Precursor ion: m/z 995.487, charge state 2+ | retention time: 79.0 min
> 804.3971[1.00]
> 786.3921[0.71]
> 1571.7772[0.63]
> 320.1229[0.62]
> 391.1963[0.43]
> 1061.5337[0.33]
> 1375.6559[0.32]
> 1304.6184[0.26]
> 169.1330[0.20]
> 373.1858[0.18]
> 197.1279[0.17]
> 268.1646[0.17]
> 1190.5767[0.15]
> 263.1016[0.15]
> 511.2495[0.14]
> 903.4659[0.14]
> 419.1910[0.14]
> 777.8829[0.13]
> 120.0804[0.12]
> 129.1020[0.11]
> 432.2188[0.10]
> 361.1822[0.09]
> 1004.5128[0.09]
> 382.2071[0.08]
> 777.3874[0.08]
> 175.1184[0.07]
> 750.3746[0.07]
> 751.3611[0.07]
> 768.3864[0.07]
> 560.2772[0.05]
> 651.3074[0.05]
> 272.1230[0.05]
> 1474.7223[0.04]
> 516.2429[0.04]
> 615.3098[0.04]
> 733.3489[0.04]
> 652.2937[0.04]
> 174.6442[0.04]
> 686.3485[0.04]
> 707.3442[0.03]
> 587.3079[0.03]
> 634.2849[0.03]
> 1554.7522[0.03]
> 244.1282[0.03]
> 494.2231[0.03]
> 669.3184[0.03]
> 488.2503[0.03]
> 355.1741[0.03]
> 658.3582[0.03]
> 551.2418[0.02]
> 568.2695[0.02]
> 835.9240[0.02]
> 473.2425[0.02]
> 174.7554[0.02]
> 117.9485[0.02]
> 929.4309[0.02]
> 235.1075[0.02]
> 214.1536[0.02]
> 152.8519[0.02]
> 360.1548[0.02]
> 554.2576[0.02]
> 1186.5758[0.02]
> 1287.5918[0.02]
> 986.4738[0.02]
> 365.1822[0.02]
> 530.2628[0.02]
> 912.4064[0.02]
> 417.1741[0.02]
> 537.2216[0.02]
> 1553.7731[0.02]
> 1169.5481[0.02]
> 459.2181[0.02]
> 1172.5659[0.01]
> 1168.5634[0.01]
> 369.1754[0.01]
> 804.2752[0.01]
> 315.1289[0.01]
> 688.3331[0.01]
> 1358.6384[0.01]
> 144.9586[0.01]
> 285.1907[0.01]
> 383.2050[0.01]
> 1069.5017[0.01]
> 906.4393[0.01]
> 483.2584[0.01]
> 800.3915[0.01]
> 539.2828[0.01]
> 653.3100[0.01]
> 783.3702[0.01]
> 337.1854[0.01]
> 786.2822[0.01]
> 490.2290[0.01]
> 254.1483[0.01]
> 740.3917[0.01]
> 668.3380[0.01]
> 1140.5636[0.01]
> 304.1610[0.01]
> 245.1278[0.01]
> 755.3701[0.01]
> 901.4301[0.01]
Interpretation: FDGVPVANEGTVPFQAGER 99%
Modifications: none; Calculated monoisotopic mass: 1988.9592 Da; Matched intensity: 87%; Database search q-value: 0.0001
Labelled peaks: {"y1": 175.1184, "y2": 304.1610, "y3": 361.1822, "y4": 432.2188, "y5": 560.2772, "y6": 707.3442, "y7": 804.3971, "y8": 903.4659, "y9": 1004.5128, "y10": 1061.5337, "y11": 1190.5767, "y12": 1304.6184, "y13": 1375.6559, "y13 2+": 688.3331, "y14": 1474.7223, "y15": 1571.7772, "y15 2+": 786.3921, "y16 2+": 835.9240, "b2": 263.1016, "b3": 320.1229, "b4": 419.1910, "b5": 516.2429, "b6": 615.3098, "b7": 686.3485, "b8": 800.3915, "b9": 929.4309, "b12": 1186.5758, "y11-H2O": 1172.5659, "y12-NH3": 1287.5918, "y13-NH3": 1358.6384, "y15-H2O": 1553.7731, "y15-NH3": 1554.7522, "y15-H2O 2+": 777.3874, "y15-NH3 2+": 777.8829, "b7-H2O": 668.3380, "b8-NH3": 783.3702, "b9-NH3": 912.4064, "b12-H2O": 1168.5634, "b12-NH3": 1169.5481, "a2": 235.1075, "a4": 391.1963, "a5": 488.2503, "a7": 658.3582, "int VP-CO": 169.1330, "int VP": 197.1279, "int PF": 245.1278, "int GVP": 254.1483, "int PVA": 268.1646, "int DGV": 272.1230, "int ANE": 315.1289, "int DGVP": 369.1754, "int PFQ": 373.1858, "int PVAN": 382.2071, "int PVANE": 511.2495, "int PVANEG": 568.2695, "immonium F": 120.0804}

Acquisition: The sample analysed here came from Marchantia polymorpha. Experimental condition: run type: fraction series; material: thallus with rhizoids; pooled conditions: Tak-1, Tak-2, Mpfer-1, Mpmri-1; extract: strong cation exchange fractionation; fraction: SCX fraction 5. Peptides were produced with trypsin as the protease. Acquisition details: instrument Q Exactive Plus, fragmentation HCD.